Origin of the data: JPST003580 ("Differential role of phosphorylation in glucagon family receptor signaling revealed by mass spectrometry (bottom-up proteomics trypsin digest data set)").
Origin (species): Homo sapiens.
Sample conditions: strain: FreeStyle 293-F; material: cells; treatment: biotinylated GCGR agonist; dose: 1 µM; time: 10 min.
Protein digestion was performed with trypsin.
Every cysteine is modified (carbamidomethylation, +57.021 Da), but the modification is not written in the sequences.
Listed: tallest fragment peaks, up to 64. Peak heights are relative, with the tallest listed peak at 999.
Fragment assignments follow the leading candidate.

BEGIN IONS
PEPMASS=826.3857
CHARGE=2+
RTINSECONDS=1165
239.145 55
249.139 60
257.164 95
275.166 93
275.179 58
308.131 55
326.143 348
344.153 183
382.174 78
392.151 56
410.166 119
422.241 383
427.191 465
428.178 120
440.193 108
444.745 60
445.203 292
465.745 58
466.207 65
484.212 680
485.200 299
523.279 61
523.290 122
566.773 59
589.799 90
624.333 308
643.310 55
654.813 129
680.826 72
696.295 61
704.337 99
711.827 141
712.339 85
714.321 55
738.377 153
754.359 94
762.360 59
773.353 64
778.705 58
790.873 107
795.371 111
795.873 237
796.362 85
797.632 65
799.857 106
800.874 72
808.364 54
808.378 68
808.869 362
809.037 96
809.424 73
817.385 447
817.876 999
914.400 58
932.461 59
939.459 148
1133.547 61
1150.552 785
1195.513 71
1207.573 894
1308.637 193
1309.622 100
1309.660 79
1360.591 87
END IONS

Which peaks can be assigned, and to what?
y2 +QK 275.166
y3 +F 422.241
y4 +T 523.290
y5 +T 624.333
y6 +N 738.377
y8 +NS 939.459
y10 +PN 1150.552
y11 +G 1207.573
y12 +T 1308.637
y12^2 654.813
y13^2 +N 711.827
y14^2 +T 762.360
y15^2 +G 790.873
b4 344.153
b5 +T 445.203
b10 914.400
y2-H2O 257.164
y7-NH3 808.378
y10-H2O^2 566.773
b4-H2O 326.143
b5-H2O 427.191
b5-NH3 428.178
b6-H2O 484.212
b6-NH3 485.200
b8-NH3 696.295
b14-NH3 1360.591
prec-H2O^2 817.385
prec-NH3^2 817.876

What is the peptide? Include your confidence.
AGTNTGPNNSNTTFQK
Match probability: 99%

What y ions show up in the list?
y2, y3, y4, y5, y6, y8, y10, y11, y12, y13, y14 and y15.

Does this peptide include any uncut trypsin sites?
No.

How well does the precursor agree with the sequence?
With a calculated m/z of 826.3872, the error comes to -1.8 ppm.

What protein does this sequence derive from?
Bcl-2-associated transcription factor 1 (BCLAF1, Q9NYF8), residues 813 to 828.